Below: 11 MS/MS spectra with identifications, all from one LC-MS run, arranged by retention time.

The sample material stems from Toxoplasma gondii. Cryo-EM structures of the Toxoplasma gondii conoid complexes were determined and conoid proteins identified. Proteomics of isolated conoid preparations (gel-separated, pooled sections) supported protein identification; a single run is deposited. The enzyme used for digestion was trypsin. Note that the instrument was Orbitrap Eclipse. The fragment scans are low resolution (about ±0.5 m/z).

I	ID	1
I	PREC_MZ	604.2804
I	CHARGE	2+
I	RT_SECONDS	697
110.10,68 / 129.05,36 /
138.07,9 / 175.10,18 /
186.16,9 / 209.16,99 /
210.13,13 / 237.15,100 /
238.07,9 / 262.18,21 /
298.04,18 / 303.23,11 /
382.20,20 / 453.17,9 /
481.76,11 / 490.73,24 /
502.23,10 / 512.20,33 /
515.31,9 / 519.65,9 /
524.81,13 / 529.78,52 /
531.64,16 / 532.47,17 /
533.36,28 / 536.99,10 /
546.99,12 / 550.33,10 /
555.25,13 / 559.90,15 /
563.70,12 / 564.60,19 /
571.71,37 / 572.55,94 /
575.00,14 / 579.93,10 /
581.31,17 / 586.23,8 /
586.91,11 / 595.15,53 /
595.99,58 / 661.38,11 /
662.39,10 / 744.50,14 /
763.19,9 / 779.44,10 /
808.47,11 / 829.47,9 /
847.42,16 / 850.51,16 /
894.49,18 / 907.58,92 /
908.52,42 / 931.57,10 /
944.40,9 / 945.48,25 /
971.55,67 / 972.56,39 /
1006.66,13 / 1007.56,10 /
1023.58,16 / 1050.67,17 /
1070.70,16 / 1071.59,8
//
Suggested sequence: HVYM[Oxidation]ETQQR
Match probability: 99%
Modifications: oxidation on M4 | Stretches of unproven order: T6-Q7
Matched peaks:
- y1, 175.10
- a2, 209.16
- b2, 237.15
- y2, 303.23
- b3-H2O, 382.20
- y4-NH3, 515.31
- y4, 532.47
- parent-H2O++, 595.15
- y5, 661.38
- y6, 808.47
- y7, 971.55
- y7 M+1, 972.56
- y8, 1070.70
- y8 M+1, 1071.59

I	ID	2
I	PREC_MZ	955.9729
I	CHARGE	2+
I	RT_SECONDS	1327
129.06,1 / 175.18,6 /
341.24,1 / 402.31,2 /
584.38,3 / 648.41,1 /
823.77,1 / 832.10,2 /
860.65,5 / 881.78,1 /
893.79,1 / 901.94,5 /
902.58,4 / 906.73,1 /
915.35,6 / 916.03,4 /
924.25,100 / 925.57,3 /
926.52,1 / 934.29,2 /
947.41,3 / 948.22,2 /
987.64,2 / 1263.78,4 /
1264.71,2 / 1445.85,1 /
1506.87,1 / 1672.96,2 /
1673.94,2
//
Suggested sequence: TM[Oxidation]RQDFESQQLEVKR
Match probability: 90%
Modifications: oxidation on M2 | Stretches of unproven order: T1-R3, Q4-D5, F6-E7, S8-E12, V13-K14
Matched peaks:
- y1, 175.18
- y3, 402.31
- b5, 648.41
- b7, 924.25
- y8, 987.64
- y10, 1263.78
- y10 M+1, 1264.71
- y12, 1506.87

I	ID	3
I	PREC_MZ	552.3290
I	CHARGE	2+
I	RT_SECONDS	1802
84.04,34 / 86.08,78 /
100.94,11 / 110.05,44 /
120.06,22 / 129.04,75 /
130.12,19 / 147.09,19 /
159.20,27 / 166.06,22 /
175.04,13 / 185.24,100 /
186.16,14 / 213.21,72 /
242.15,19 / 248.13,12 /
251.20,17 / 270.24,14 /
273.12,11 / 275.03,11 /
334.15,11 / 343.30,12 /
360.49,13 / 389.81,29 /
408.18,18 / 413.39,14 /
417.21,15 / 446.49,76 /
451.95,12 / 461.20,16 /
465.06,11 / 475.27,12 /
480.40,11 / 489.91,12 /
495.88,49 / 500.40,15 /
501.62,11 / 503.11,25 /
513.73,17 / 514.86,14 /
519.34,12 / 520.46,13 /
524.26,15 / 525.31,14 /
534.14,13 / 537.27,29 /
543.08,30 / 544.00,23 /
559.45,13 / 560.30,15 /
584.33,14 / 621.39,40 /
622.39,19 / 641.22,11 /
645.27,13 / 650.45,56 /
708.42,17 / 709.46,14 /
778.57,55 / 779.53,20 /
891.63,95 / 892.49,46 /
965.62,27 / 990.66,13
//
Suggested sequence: IVLKLEC[Carbamidomethyl]TK
Match probability: 99%
Modifications: carbamidomethylation on C7 | Stretches of unproven order: none
Matched peaks:
- y1, 147.09
- a2, 185.24
- b2, 213.21
- y2, 248.13
- y6++, 389.81
- y3, 408.18
- y7++, 446.49
- y8++, 495.88
- y4-H2O, 519.34
- y4, 537.27
- y5, 650.45
- y6, 778.57
- y6 M+1, 779.53
- y7, 891.63
- y7 M+1, 892.49
- y8, 990.66

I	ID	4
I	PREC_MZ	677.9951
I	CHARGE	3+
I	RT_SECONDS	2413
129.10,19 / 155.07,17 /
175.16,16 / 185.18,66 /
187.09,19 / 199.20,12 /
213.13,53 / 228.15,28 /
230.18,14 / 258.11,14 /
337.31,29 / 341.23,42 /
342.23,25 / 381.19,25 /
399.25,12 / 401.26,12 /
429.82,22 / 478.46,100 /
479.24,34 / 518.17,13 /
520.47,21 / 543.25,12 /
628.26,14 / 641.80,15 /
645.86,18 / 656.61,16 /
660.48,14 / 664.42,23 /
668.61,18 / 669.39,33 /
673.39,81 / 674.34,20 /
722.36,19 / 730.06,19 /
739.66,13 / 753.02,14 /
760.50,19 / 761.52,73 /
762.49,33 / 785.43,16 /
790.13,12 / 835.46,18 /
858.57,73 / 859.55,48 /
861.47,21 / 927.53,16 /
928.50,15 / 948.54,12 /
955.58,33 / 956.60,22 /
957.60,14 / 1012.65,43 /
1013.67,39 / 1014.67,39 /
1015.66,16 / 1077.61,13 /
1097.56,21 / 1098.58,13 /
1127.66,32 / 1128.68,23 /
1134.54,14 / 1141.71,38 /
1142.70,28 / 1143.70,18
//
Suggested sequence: GRPC[Carbamidomethyl]VGASLSGETSPGAC[Carbamidomethyl]LR
Match probability: 90%
Modifications: carbamidomethylation on C4 and carbamidomethylation on C18 | Stretches of unproven order: G1-S8, S10-T13, P15-L19
Matched peaks:
- y1, 175.16
- y6++, 337.31
- y6, 673.39
- y6 M+1, 674.34
- y7, 760.50
- b8, 785.43
- y8 or y17++, 861.47
- y11, 1134.54

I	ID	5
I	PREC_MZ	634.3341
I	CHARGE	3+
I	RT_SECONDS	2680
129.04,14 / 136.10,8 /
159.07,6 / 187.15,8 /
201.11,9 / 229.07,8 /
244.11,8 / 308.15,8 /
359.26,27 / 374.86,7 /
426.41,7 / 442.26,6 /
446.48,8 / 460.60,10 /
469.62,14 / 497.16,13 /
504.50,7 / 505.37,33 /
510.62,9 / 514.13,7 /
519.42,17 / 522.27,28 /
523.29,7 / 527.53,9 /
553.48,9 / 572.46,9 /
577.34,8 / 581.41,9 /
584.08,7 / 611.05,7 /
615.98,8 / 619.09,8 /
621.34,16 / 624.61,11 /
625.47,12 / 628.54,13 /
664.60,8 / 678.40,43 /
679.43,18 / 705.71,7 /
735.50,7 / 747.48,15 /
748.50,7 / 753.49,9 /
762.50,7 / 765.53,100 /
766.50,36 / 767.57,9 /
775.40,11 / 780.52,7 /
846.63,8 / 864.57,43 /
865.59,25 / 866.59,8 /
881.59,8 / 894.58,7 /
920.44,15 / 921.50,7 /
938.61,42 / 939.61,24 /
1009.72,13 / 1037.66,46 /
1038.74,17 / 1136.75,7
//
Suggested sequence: TGVSVHATQGVVSGVYPSR
Match probability: 99%
Modifications: none | Stretches of unproven order: T1-G2, V3-H6, P17-R19
Matched peaks:
- Imm-Y, 136.10
- b2, 159.07
- y2-H2O, 244.11
- y3, 359.26
- b5-H2O, 426.41
- b10++, 469.62
- y4-NH3, 505.37
- b11-H2O++ or y10++, 510.62
- b11++, 519.42
- y4, 522.27
- y4 M+1, 523.29
- a6, 553.48
- b6, 581.41
- y5, 621.34
- y12++, 625.47
- parent-H2O+++, 628.54
- y6, 678.40
- y6 M+1, 679.43
- b8-H2O, 735.50
- y7-H2O, 747.48
- b8, 753.49
- y7, 765.53
- y7 M+1, 766.50
- y8, 864.57
- y8 M+1, 865.59
- b9, 881.59
- b10-H2O, 920.44
- b10, 938.61
- b10 M+1, 939.61
- b11, 1037.66
- b11 M+1, 1038.74
- b12, 1136.75

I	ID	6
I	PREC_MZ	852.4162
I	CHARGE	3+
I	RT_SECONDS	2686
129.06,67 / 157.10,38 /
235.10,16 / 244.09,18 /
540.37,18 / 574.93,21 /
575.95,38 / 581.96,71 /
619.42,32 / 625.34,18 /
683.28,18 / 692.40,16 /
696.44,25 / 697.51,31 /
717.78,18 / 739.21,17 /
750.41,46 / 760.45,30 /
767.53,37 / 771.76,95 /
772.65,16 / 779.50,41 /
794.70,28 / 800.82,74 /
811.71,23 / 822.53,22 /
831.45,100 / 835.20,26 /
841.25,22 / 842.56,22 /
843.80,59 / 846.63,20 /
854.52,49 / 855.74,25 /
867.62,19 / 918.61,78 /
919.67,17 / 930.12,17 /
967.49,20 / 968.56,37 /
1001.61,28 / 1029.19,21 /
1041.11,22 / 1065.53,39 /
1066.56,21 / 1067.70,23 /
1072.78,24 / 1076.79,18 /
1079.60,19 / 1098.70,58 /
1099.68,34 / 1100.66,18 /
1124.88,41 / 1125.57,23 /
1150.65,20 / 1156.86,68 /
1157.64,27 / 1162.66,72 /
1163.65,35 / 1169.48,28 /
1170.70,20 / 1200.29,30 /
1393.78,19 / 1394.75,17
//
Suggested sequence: GVSPASGHELSGKDAPFSAAM[Oxidation]NVGPR
Match probability: 90%
Modifications: oxidation on M21 | Stretches of unproven order: G1-V2, P4-A5, G7-E9, L10-S11, K13-A15, A20-R26
Matched peaks:
- a2, 129.06
- b2, 157.10
- b3, 244.09
- b12++, 540.37
- b18+++, 575.95
- y11++, 581.96
- b15++, 697.51
- y14++ or y22+++, 739.21
- y7, 760.45
- y15++, 767.53
- y23+++, 771.76
- b25+++ or y24-H2O+++, 794.70
- y24+++, 800.82
- b9, 822.53
- y8, 831.45
- parent-H2O+++, 846.63
- y17++, 867.62
- y9, 918.61
- y9 M+1, 919.67
- y20++, 1029.19
- y10, 1065.53
- y10 M+1, 1066.56
- y21++, 1072.78
- b12, 1079.60
- y23++, 1156.86
- y11, 1162.66
- y11 M+1, 1163.65
- y24++, 1200.29
- b15, 1393.78
- b15 M+1, 1394.75

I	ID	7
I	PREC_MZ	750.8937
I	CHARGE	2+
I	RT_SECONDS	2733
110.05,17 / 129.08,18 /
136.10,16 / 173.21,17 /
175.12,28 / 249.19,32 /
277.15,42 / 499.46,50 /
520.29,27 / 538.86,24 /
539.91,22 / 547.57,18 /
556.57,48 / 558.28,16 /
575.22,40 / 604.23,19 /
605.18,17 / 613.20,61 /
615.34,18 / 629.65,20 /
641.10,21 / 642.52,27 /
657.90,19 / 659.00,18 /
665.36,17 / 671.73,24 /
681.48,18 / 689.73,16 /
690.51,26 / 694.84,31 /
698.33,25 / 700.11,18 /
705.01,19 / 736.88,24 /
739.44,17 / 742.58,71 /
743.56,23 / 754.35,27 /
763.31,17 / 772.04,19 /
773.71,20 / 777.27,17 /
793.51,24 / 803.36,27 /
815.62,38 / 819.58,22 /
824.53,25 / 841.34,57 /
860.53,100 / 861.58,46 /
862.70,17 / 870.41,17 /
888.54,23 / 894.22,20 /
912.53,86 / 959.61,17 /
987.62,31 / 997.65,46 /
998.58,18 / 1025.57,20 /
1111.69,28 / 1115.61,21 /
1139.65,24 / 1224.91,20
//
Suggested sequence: IYINHGIDSALER
Match probability: 99%
Modifications: none | Stretches of unproven order: S9-E12
Matched peaks:
- Imm-H, 110.05
- Imm-Y, 136.10
- y1, 175.12
- a2, 249.19
- b2, 277.15
- y9++, 499.46
- y10++, 556.57
- y5-NH3, 558.28
- y5, 575.22
- y11++ or a5, 613.20
- b5, 641.10
- b6-NH3, 681.48
- y6, 690.51
- y12++, 694.84
- b6, 698.33
- b7-H2O, 793.51
- y7, 803.36
- y8, 860.53
- y8 M+1, 861.58
- y9, 997.65
- y9 M+1, 998.58
- y10, 1111.69

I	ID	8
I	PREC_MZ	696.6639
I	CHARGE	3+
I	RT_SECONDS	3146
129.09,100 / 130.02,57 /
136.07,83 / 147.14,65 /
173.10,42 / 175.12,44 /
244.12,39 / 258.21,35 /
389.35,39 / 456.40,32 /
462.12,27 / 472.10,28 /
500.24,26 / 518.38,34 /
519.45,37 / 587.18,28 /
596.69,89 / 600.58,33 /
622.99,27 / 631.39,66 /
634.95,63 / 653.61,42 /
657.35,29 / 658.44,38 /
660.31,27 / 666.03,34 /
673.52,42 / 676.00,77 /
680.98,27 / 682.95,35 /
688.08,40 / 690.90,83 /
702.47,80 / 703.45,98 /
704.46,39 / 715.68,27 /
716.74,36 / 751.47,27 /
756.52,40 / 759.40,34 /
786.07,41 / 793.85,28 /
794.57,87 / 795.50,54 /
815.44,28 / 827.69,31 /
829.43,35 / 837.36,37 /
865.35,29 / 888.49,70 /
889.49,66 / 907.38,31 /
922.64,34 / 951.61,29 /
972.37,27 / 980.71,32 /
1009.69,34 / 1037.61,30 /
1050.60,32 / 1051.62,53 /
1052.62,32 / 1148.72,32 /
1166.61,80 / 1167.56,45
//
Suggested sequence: ADDERATEYDKYLELEK
Match probability: 99%
Modifications: none | Stretches of unproven order: A1-D2
Matched peaks:
- Imm-Y, 136.07
- y1, 147.14
- y3, 389.35
- y7++, 462.12
- y4-H2O, 500.24
- y4, 518.38
- y8++, 519.45
- b5, 587.18
- y14+++, 596.69
- y5, 631.39
- y15+++, 634.95
- b6, 658.44
- parent-H2O+++, 690.90
- y11++, 715.68
- y12++, 751.47
- b7, 759.40
- b13++, 786.07
- y6, 794.57
- y6 M+1, 795.50
- y13++, 829.43
- b8, 888.49
- b15++, 907.38
- y7, 922.64
- y15++, 951.61
- y8, 1037.61
- b9, 1051.62
- b9 M+1, 1052.62
- b10, 1166.61
- b10 M+1, 1167.56

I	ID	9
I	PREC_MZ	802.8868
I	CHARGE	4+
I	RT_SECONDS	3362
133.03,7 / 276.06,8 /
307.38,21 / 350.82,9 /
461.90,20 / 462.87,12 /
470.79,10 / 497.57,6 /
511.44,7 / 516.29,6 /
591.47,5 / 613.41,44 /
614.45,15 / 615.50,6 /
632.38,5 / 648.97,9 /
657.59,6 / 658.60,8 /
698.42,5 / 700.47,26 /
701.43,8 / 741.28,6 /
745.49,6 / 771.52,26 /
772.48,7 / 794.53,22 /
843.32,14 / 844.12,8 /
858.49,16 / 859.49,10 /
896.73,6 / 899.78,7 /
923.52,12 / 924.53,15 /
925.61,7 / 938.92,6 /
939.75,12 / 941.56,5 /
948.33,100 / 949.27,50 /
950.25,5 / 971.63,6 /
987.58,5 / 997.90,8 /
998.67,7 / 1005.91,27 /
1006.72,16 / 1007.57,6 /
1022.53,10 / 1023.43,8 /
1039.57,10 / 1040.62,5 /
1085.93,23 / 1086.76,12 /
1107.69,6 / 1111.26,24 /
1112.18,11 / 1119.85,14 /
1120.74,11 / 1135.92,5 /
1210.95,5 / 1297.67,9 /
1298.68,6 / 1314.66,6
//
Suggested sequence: QALC[Carbamidomethyl]HNTDVC[Carbamidomethyl]DPIYRPAPELSASPQVNR
Match probability: 99%
Modifications: carbamidomethylation on C4 and carbamidomethylation on C10 | Stretches of unproven order: Q1-D8, Y14-E19, Q25-R28
Matched peaks:
- y5++, 307.38
- y6++, 350.82
- b8++, 470.79
- y4, 516.29
- y5, 613.41
- y5 M+1, 614.45
- y6, 700.47
- y6 M+1, 701.43
- y7, 771.52
- y7 M+1, 772.48
- y15++, 843.32
- y8, 858.49
- y8 M+1, 859.49
- y16++, 899.78
- b8-NH3, 923.52
- y17++, 948.33
- y9, 971.63
- y18++, 1005.91
- b9-NH3, 1022.53
- b9-NH3 M+1, 1023.43
- b9, 1039.57
- b9 M+1, 1040.62
- y19++, 1085.93
- b19++, 1119.85
- b11-NH3, 1297.67
- b11, 1314.66

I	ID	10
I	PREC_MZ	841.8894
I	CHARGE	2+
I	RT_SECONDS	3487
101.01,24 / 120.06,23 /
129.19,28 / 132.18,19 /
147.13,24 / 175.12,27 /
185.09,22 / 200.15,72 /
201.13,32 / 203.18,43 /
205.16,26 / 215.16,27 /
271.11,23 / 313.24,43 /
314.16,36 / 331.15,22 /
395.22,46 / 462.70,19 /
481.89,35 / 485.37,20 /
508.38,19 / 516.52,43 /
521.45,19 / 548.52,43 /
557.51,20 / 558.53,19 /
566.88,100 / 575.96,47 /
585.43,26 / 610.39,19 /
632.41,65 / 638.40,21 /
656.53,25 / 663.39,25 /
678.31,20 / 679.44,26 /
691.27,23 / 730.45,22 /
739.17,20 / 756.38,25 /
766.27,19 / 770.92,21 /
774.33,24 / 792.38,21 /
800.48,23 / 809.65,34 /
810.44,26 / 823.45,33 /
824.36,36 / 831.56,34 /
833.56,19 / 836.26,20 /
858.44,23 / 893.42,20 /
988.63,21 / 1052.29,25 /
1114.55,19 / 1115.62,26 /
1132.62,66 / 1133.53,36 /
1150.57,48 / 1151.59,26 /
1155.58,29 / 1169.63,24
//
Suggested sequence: TTGSNDSETSSTIAQAL
Match probability: 90%
Modifications: none | Stretches of unproven order: T1-S7, S10-A14, Q15-A16
Matched peaks:
- y1, 132.18
- a2, 175.12
- b2-H2O or y2-H2O, 185.09
- y2 or b2, 203.18
- y3-H2O, 313.24
- y3, 331.15
- b7, 663.39
- b8-H2O, 774.33
- b8, 792.38
- b9, 893.42
- b12-H2O, 1150.57
- b12-H2O M+1, 1151.59

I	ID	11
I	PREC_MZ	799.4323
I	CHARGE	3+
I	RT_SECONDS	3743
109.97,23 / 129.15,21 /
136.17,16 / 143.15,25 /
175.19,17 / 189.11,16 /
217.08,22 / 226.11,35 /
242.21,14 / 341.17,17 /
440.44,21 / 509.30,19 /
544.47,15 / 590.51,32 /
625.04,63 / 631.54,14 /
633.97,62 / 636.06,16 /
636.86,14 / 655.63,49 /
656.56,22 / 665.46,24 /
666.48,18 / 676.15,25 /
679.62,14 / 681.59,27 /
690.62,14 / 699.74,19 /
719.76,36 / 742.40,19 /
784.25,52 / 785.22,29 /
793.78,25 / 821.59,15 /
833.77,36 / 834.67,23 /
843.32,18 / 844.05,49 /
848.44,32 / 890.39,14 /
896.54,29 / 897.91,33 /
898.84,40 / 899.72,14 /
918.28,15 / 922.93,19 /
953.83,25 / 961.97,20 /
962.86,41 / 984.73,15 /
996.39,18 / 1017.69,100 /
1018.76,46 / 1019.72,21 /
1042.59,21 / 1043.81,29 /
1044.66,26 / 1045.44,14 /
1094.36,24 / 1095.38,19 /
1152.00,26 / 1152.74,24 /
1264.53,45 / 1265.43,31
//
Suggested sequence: SEESAVKPTLHSIPVFAQSQLK
Match probability: 90%
Modifications: none | Stretches of unproven order: S1-E2, E3-S4, A5-K7, P8-L10, P14-V15, F16-Q18, S19-K22
Matched peaks:
- Imm-H, 109.97
- y1-H2O, 129.15
- a2, 189.11
- b2, 217.08
- y2-H2O, 242.21
- y9++, 509.30
- b11++, 590.51
- b12-H2O++, 625.04
- b12++, 633.97
- y18+++, 655.63
- b13-H2O++, 681.59
- b13++, 690.62
- parent-H2O+++, 793.78
- y7, 821.59
- y15++, 833.77
- y16++ or b17++, 897.91
- b18++, 961.97
- y9, 1017.69
- y9 M+1, 1018.76
- b10, 1042.59